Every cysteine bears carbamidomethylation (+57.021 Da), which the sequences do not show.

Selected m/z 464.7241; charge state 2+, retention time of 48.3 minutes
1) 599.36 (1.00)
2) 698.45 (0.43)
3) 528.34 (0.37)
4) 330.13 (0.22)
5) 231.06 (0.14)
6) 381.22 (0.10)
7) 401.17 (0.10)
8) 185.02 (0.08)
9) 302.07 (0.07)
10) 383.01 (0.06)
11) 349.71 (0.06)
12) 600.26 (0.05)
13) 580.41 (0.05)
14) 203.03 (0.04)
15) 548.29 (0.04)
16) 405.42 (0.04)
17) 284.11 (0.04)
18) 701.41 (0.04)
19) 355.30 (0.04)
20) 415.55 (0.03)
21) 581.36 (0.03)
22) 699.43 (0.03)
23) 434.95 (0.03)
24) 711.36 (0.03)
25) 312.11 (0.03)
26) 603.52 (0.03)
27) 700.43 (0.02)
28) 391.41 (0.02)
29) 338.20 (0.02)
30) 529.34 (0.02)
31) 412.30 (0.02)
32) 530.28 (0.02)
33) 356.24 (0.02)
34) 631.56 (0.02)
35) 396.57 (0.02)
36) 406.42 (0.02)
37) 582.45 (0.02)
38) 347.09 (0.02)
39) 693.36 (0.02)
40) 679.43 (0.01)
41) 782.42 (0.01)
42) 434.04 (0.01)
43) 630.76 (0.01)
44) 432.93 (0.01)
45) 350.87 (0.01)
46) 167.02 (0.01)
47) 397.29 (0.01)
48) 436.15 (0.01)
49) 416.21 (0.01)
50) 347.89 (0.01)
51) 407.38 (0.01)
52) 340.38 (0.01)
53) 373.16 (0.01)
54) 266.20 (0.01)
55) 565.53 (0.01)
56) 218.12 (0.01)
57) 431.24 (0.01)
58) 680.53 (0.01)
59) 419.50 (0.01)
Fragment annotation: 203.03 -> a2; 231.06 -> b2; 312.11 -> b3-H2O; 330.13 -> b3; 349.71 -> y6^2+; 381.22 -> y3; 401.17 -> b4; 528.34 -> y4; 529.34 -> y4 13C; 548.29 -> b5; 599.36 -> y5; 600.26 -> y5 13C; 698.45 -> y6; 699.43 -> y6 13C; 711.36 -> b6
Proposed peptides:
#1 DDVAFYAK, 99%
Modified residues: none
Molecular formula: C43H61N9O14
Mass error: -0.2 ppm
Intensity explained: 73%
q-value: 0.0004
Protein match: YhcH/YjgK/YiaL family protein (mhp136, Q601R5)
Residues: 144-151
Stretches of unproven order: A7-K8

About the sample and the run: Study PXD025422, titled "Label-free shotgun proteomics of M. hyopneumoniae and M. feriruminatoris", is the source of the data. Organisms in this study: Mesomycoplasma hyopneumoniae 232 and Mycoplasma feriruminatoris. Experimental condition: strain: 232; material: cells; medium: Hayflick medium without glucose with 0.5% sodium pyruvate; time: 48 h growth. The digesting enzyme was trypsin. The spectra come from LTQ Orbitrap Velos, and fragmentation was by CID. The fragment scans are low resolution (about ±0.5 m/z).